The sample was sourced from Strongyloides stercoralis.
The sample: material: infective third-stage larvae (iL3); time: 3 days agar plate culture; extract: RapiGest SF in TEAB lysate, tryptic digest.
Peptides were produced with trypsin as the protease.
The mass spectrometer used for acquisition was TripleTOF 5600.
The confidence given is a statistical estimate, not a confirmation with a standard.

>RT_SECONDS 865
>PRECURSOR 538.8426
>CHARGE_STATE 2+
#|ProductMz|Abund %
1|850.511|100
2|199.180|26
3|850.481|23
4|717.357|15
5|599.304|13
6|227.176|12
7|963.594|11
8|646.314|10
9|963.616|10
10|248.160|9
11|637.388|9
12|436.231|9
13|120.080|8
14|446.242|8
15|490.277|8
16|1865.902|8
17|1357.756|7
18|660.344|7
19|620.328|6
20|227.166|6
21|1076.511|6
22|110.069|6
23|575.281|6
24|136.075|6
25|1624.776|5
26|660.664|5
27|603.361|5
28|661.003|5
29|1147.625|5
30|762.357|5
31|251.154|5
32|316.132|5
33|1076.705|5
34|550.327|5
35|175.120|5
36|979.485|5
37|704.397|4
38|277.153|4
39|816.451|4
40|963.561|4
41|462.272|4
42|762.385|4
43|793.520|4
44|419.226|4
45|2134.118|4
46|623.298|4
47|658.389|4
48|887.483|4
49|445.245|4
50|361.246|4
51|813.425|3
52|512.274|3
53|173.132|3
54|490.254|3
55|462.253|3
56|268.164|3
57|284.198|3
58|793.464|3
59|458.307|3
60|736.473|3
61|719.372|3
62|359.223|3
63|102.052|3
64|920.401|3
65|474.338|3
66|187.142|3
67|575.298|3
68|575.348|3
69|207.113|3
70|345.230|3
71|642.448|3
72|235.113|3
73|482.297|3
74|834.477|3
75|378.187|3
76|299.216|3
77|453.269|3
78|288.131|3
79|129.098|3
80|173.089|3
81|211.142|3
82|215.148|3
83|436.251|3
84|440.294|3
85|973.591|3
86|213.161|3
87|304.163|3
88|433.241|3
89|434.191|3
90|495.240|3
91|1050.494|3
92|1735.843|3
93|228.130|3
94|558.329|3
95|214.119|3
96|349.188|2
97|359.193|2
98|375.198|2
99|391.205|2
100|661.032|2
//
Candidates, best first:
1) LLGGVYLITK 99%
Chemical formula: C52H89N11O13 | Theoretical neutral mass: 1075.6641 Da | Precursor error: +6.0 ppm | Matched intensity: 34% | Source protein: Peroxiredoxin-like 2A (A0A0K0EMD2) | Residues: 170-179 | Taxon: Strongyloides stercoralis | Order not fixed by the main ion series: T9-K10
Fragment assignments:
imm(Y) 136.075
a2 199.180
internal GGV 214.119
b2 227.176
y2 248.160
b3 284.198
y3 361.246
b5 440.294
y4 474.338
y9^2+ 482.297
b6 603.361
y5 637.388
y6 736.473
y8 850.511
y9 963.594